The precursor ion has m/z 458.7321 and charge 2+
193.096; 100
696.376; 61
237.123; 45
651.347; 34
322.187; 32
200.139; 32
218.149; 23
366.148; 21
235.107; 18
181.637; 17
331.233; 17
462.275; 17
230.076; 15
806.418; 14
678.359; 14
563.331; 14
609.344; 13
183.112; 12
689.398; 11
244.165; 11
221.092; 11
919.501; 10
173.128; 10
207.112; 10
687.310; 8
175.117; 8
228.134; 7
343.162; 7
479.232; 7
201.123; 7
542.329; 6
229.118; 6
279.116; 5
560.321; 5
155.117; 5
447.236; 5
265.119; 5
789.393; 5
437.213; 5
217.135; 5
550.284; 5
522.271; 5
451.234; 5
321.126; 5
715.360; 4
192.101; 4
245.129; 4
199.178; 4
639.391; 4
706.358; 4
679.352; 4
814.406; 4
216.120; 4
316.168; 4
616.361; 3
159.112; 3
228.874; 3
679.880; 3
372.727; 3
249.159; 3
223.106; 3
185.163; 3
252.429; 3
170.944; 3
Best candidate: GYSFMIAK
Posterior probability: 99%
Modifications: none
Precursor error: -3.0 ppm
Intensity explained: 44%
Cleavages seen: 5 of 7
Labelled peaks: 193.096 a2, 696.376 y6, 200.139 y2-H2O, 218.149 y2, 366.148 SFM internal, 331.233 y3, 462.275 y4, 678.359 y6-H2O, 609.344 y5, 221.092 b2, 479.232 SFMI internal, 201.123 y2-NH3, 679.352 y6-NH3, 316.168 MIA internal
Probable second peptide in the scan: LDNLLQDYRPK [z=3] - 229.118 b2, 244.165 y2, 343.162 b3, 563.331 y4, 806.418 y6, 919.501 y7

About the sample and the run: The biological source of the sample is Saccharomyces cerevisiae. Sample details: strain: BY4741; material: isolated vacuoles; genotype: vps35 deletion; time: stationary phase. Peptides were generated by digestion with trypsin. Which instrument and fragmentation? Orbitrap Eclipse and HCD.